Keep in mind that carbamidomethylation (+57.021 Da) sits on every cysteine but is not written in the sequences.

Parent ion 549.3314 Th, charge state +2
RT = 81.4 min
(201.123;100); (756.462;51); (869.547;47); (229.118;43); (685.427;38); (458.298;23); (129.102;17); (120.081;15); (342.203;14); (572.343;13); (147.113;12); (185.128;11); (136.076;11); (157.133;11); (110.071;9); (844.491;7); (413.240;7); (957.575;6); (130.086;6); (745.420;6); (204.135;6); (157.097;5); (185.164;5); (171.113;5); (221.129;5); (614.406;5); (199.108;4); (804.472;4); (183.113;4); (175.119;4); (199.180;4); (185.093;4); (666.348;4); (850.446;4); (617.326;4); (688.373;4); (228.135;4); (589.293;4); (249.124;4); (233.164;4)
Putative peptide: DILALNPTIK
Probability correct: 0.95
Mods: none; Elemental formula: C50H88N12O15; Monoisotopic mass: 1096.6492 Da; Precursor mass error: -0.9 ppm; Cleavages seen: 6 of 9
Peaks accounted for: 147.113 y1; 458.298 y4; 572.343 y5; 685.427 y6; 756.462 y7; 869.547 y8; 229.118 b2; 342.203 b3; 413.240 b4; 129.102 y1-H2O; 130.086 y1-NH3; 201.123 a2; 157.133 internal-LA-CO; 171.113 internal-PT-CO; 185.128 internal-LA; 199.108 internal-PT; 228.135 internal-LN

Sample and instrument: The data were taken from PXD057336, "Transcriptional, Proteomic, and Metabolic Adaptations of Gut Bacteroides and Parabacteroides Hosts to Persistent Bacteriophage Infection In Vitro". Proteolysis was carried out with trypsin. Measured on Orbitrap Exploris 480 (HCD).